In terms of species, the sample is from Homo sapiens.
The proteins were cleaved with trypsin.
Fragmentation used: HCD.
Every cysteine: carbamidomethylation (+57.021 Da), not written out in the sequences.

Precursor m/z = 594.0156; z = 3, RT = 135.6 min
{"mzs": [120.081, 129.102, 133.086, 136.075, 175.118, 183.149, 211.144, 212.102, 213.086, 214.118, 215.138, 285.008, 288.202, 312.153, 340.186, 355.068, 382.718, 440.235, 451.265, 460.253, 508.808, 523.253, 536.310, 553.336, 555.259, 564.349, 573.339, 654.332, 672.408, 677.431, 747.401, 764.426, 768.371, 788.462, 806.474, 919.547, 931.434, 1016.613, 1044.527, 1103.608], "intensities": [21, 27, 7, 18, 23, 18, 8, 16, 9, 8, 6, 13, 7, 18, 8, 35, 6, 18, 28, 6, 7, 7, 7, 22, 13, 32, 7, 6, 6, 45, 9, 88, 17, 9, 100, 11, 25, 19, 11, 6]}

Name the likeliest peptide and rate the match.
{"KLPDVPNPLQ(deam)ILYIR": "99%"}

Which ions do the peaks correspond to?
136.075 -> imm(Y), 175.118 -> y(1), 183.149 -> int(LP-CO), 211.144 -> int(LP), 212.102 -> int(PN), 213.086 -> int(PD), 288.202 -> y(2), 312.153 -> int(PDV), 340.186 -> int(PLQ(deam)), 382.718 -> b(7)++, 451.265 -> y(3), 508.808 -> y(8)++, 523.253 -> int(PDVPN), 536.310 -> b(5)-NH3, 553.336 -> b(5), 564.349 -> y(4), 677.431 -> y(5), 747.401 -> b(7)-NH3, 764.426 -> b(7), 806.474 -> y(6), 1016.613 -> y(8), 1103.608 -> b(10)

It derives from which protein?
FAD synthase (FLAD1, Q8NFF5), residues 423 to 437.

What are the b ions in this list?
b5, b7 and b10.

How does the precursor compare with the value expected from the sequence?
Calculated m/z: 594.0171; error: -2.5 ppm.